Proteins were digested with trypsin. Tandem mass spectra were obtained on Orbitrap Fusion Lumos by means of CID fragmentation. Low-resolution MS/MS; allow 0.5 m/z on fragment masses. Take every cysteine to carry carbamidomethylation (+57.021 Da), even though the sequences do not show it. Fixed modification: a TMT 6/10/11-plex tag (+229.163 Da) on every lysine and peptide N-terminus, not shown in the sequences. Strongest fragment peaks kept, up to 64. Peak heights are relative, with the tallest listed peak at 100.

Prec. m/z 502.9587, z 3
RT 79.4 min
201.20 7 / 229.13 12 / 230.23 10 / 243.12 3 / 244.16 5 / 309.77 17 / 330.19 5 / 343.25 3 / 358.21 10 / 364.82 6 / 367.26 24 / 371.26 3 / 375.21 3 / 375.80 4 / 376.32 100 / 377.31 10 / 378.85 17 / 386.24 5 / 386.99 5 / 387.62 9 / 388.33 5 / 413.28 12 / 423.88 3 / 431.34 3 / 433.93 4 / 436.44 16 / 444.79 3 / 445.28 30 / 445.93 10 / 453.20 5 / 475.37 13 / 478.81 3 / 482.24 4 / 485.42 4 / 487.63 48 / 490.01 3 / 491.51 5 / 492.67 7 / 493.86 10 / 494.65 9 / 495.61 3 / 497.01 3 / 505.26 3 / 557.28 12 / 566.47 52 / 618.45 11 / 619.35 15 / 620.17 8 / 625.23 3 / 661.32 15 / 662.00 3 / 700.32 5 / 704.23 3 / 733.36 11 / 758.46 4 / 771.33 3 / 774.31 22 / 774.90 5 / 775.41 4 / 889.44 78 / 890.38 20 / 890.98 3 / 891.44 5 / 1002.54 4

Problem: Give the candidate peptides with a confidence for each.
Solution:
1) LCGTIDIEK | very strong, 98%

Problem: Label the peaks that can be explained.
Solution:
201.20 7 ? / 229.13 12 ? / 230.23 10 ? / 243.12 3 ? / 244.16 5 ? / 309.77 17 y3^2 / 330.19 5 ? / 343.25 3 b1 / 358.21 10 y1-H2O or y4-H2O^2 / 364.82 6 ? / 367.26 24 y4^2 / 371.26 3 ? / 375.21 3 ? / 375.80 4 ? / 376.32 100 y1 / 377.31 10 y1 iso1 / 378.85 17 b5-H2O^2 / 386.24 5 ? / 386.99 5 ? / 387.62 9 b5^2 / 388.33 5 ? / 413.28 12 ? / 423.88 3 y5^2 / 431.34 3 ? / 433.93 4 ? / 436.44 16 b6-H2O^2 / 444.79 3 ? / 445.28 30 b6^2 / 445.93 10 ? / 453.20 5 ? / 475.37 13 a2 / 478.81 3 ? / 482.24 4 ? / 485.42 4 ? / 487.63 48 ? / 490.01 3 ? / 491.51 5 ? / 492.67 7 ? / 493.86 10 y7-H2O^2 / 494.65 9 ? / 495.61 3 ? / 497.01 3 ? / 505.26 3 y2 / 557.28 12 b8-H2O^2 / 566.47 52 b8^2 / 618.45 11 y3 / 619.35 15 ? / 620.17 8 ? / 625.23 3 ? / 661.32 15 b4 / 662.00 3 ? / 700.32 5 ? / 704.23 3 ? / 733.36 11 y4 / 758.46 4 ? / 771.33 3 ? / 774.31 22 b5 / 774.90 5 ? / 775.41 4 ? / 889.44 78 b6 / 890.38 20 b6 iso1 / 890.98 3 ? / 891.44 5 ? / 1002.54 4 b7